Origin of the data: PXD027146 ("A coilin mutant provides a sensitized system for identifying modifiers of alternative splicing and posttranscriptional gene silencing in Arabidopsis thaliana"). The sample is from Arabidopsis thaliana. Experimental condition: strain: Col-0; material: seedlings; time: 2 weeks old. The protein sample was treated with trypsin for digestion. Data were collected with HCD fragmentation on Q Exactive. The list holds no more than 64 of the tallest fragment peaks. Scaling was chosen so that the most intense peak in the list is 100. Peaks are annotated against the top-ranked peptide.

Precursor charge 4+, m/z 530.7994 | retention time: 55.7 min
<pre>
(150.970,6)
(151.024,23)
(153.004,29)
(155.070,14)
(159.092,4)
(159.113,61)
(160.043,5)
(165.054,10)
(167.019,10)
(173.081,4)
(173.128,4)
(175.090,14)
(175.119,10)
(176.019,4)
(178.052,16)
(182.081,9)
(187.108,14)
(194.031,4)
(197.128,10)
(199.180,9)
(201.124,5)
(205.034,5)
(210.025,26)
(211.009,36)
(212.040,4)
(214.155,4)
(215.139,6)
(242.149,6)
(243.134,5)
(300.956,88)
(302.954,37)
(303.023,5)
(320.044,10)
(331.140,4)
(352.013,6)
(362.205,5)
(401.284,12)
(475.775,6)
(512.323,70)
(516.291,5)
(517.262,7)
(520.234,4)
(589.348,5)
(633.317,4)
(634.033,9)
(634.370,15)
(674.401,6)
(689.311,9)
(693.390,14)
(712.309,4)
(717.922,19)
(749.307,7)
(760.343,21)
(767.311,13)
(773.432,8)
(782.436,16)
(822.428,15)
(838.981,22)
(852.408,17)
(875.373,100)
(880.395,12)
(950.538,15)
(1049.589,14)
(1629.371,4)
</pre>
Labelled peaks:
- y4-18, 512.323
- y14(2+), 838.981
- y12(2+), 717.922
- y13(2+), 782.436
- y7, 950.538
- y6, 822.428
- y8, 1049.589
- a2, 175.090
- y5, 693.390
- y3, 401.284
- y1, 175.119
- y13-18(2+), 773.432
- y7(2+), 475.775
- y11(2+), 674.401
- y9(2+), 589.348
- y8-18(2+), 516.291
- b3, 331.140
Peptide call: AMQLLESGLKVKEYELLR
Confidence in the match: secure
PTMs: none | Elemental formula: C95H162N24O28S | Mass error: -1.2 ppm | Intensity explained: 26% | Bond coverage: 12 of 17